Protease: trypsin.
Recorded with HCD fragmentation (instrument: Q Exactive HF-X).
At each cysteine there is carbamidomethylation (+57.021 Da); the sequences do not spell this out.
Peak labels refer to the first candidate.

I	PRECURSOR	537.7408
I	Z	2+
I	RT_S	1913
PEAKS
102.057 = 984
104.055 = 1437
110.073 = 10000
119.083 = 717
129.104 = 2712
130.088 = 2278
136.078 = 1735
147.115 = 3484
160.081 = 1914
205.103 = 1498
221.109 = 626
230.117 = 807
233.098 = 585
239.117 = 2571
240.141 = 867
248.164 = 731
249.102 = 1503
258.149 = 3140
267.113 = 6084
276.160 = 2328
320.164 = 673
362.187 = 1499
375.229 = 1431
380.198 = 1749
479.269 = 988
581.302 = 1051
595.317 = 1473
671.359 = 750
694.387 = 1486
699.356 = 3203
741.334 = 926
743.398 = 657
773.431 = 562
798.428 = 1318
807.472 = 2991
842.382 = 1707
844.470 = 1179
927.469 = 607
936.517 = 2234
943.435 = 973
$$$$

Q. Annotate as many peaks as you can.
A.
147.115 y1 +K
248.164 y2 +T
581.302 y5 +GFE
741.334 y6 +C
842.382 y7 +T
943.435 y8 +T
233.098 b2 +MT
129.104 y1-H2O
130.088 y1-NH3
205.103 a2
102.057 imm. E
104.055 imm. M

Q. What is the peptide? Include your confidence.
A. MTTCGFETK - 0.99
Apparently also in the isolation window: HEIVGYVEK/2 at m/z 537.29, with b2 267.113, y2 276.160, y3 375.229, b3 380.198, b4 479.269, y5 595.317, y6 694.387, b6 699.356, b7 798.428, y7 807.472, b8 927.469, y8 936.517